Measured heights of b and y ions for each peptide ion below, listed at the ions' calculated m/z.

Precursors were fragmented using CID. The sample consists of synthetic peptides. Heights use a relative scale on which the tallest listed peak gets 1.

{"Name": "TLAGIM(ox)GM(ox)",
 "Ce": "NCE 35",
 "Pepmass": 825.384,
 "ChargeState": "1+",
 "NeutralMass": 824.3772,
 "peaks": [[370.110, 0.370, "y3"], [456.282, 0.040, "b5"], [483.194, 0.080, "y4"], [540.216, 0.340, "y5"], [603.317, 0.140, "b6"], [611.253, 1.000, "y6"], [660.339, 0.090, "b7"], [724.337, 0.020, "y7"]]}

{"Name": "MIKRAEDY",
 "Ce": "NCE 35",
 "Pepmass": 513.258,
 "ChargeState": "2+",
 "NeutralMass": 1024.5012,
 "peaks": [[182.081, 0.100, "y1"], [245.132, 0.120, "b2"], [297.108, 0.110, "y2"], [300.686, 0.040, "b5++"], [365.207, 0.090, "b6++"], [373.227, 0.060, "b3"], [391.196, 0.350, "y6++"], [422.721, 1.000, "b7++"], [447.738, 0.220, "y7++"], [497.188, 0.020, "y4"], [529.328, 0.060, "b4"], [600.365, 0.400, "b5"], [653.289, 0.230, "y5"], [729.408, 0.190, "b6"], [781.384, 0.730, "y6"], [844.435, 0.150, "b7"], [894.468, 0.100, "y7"]]}

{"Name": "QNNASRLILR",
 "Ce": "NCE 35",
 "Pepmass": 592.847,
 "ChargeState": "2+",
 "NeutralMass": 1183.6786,
 "peaks": [[175.119, 0.250, "y1"], [288.203, 0.250, "y2"], [401.287, 0.167, "y3"], [471.796, 0.167, "y8++"], [514.371, 0.417, "y4"], [515.221, 0.083, "b5"], [528.817, 0.167, "y9++"], [671.322, 0.083, "b6"], [784.406, 0.083, "b7"], [897.490, 0.333, "b8"], [1010.574, 1.000, "b9"]]}

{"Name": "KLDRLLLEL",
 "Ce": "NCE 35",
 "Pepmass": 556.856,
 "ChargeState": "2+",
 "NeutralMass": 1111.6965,
 "peaks": [[242.186, 0.020, "b2"], [261.145, 0.030, "y2"], [357.213, 0.060, "b3"], [370.245, 0.040, "b6++"], [374.229, 0.040, "y3"], [378.753, 0.010, "y6++"], [426.787, 0.220, "b7++"], [491.308, 1.000, "b8++"], [513.314, 0.040, "b4"], [626.398, 0.060, "b5"], [739.482, 0.260, "b6"], [756.498, 0.100, "y6"], [852.567, 0.310, "b7"], [871.525, 0.160, "y7"], [981.609, 0.090, "b8"], [984.609, 0.210, "y8"]]}